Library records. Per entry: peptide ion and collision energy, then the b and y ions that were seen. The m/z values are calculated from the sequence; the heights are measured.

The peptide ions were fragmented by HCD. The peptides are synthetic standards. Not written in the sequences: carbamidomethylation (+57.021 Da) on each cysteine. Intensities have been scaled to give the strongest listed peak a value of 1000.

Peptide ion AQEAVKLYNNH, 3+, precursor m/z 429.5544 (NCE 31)
156.08: 1000 (y1), 200.10: 860 (b2), 270.12: 280 (y2),
274.12: 40 (y4++), 329.15: 150 (b3), 330.66: 70 (y5++),
384.16: 420 (y3), 394.71: 660 (y6++), 444.24: 320 (y7++),
479.76: 400 (y8++), 544.28: 660 (y9++), 547.23: 840 (y4),
660.31: 790 (y5), 788.40: 500 (y6), 887.47: 120 (y7)

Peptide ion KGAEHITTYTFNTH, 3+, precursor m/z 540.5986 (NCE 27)
156.08: 750 (y1), 257.12: 150 (y2), 262.13: 200 (b5++),
318.68: 260 (b6++), 369.20: 410 (b7++), 371.17: 160 (y3),
391.68: 100 (y6++), 419.72: 160 (b8++), 501.26: 130 (b9++),
518.24: 330 (y4), 523.26: 1000 (b5), 551.78: 80 (b10++),
619.28: 490 (y5), 636.35: 180 (b6), 732.86: 90 (b13++),
746.35: 320 (y13++), 782.35: 340 (y6), 838.44: 120 (b8),
883.39: 420 (y7), 984.44: 380 (y8)

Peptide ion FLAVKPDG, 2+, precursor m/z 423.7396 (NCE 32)
191.07: 10 (y2), 261.16: 210 (b2), 288.12: 1000 (y3),
332.20: 30 (b3), 416.21: 470 (y4), 515.28: 110 (y5),
586.32: 370 (y6), 699.40: 70 (y7)